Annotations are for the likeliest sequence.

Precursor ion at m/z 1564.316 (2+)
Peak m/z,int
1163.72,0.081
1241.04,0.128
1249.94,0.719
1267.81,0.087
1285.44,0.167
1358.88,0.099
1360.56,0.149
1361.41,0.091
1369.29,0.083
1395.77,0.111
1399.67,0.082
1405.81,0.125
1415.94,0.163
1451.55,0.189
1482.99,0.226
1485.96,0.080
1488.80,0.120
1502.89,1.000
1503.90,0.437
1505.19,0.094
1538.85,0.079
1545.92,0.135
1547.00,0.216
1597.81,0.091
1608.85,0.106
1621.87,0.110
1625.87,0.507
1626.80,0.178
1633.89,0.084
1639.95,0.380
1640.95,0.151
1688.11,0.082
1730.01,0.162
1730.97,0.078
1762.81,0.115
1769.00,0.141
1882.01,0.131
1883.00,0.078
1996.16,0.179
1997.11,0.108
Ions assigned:
1163.72: y10
1405.81: y12
1502.89: y13
1639.95: y14
1769.00: y15
1882.01: y16
1996.16: y17
1249.94: y21^2+
1285.44: y22^2+
1358.88: y23^2+
1415.94: y24^2+
1451.55: y25^2+
1488.80: b13
1625.87: b14
1485.96: y13-NH3
1608.85: b14-NH3
1503.90: y13 13C
1626.80: b14 13C
1640.95: y14 13C
1883.00: y16 13C
1997.11: y17 13C
ID: LLANFAPQNYNLEHPNQNLAEIYSLLK, probability 0.90
Modifications: none; Monoisotopic mass: 3126.6138 Da; Bonds covered: 12 of 26; From protein: ATP-dependent Clp protease proteolytic subunit (clpP, P42380); Order not fixed by the main ion series: P7-Y10, N16-Q17, N18-K27

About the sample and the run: The sample was obtained from Chlamydomonas reinhardtii. Sample details: run type: fraction series; material: whole cells; fraction: 50. For digestion, trypsin was used. Fragmented using CID. Fragment tolerance: 0.5 m/z.